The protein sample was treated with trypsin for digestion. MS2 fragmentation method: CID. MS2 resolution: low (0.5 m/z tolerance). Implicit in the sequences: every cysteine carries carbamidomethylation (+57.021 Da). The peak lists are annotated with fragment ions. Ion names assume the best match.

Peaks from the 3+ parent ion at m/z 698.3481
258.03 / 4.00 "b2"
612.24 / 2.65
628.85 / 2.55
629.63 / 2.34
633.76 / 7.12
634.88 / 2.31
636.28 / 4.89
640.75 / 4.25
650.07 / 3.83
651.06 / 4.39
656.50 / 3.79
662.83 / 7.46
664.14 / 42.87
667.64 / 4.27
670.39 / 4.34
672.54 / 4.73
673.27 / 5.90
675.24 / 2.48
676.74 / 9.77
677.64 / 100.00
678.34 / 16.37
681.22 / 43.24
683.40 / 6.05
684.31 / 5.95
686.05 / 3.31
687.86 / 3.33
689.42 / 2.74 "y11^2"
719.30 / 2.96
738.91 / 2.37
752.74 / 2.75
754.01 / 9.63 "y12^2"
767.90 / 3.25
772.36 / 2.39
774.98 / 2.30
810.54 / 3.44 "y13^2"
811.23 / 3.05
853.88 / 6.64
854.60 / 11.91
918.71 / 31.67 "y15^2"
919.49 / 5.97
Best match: AWESLEEAEYQRELALR
Certainty: 0.90
Elemental formula: C92H141N25O31; Explained intensity: 13%; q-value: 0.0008; Neutral mass: 2092.022 Da; Stretches of unproven order: A1-W2, E3-S4, E7-R17